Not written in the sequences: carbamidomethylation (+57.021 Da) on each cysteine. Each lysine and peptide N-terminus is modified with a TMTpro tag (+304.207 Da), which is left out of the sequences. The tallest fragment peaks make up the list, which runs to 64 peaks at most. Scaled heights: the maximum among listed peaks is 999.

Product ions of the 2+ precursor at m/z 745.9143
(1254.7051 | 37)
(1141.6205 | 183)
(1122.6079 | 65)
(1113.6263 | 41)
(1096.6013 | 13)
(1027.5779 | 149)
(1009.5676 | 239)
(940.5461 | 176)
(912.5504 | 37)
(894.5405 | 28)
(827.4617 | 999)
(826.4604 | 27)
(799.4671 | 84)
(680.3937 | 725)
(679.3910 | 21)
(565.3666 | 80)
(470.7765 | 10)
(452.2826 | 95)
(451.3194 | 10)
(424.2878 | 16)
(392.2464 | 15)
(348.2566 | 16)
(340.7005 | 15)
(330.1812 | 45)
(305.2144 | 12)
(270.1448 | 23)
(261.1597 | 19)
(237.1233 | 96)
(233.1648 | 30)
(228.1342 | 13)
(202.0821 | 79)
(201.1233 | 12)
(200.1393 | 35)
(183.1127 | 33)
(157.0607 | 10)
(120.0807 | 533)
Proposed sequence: FLDFISNIFA [99%]
Calculated monoisotopic mass: 1489.8142 Da
Explained intensity: 93%
Bonds covered: 8 of 9
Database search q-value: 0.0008
Protein: Phosphatidylinositol 5-phosphate 4-kinase type-2 gamma (Pip4k2c, O88370)
Protein positions: 411-420
Precursor neutral mass: 1489.814 Da
Marked peaks:
237.12 → y2
452.28 → b1
565.37 → b2
680.39 → b3
827.46 → b4
940.55 → b5
1027.58 → b6
1141.62 → b7
1254.71 → b8
1009.57 → b6-H2O
424.29 → a1
799.47 → a4
912.55 → a5
1113.63 → a7
183.11 → int IS-H2O
200.14 → int NI-CO
201.12 → int IS
202.08 → int SN
228.13 → int NI
233.16 → int FI-CO
261.16 → int FI
120.08 → Imm-F
305.21 → cleaved tag

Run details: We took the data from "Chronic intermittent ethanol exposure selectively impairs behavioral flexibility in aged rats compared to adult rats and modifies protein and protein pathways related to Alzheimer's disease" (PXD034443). Derived from Rattus norvegicus. Sample details: material: hippocampus; time: aged (70 weeks old at start); tmt mix: ethanol gavage and water gavage rats; fraction: 6. Digestion protease: trypsin. Instrument: Q Exactive HF.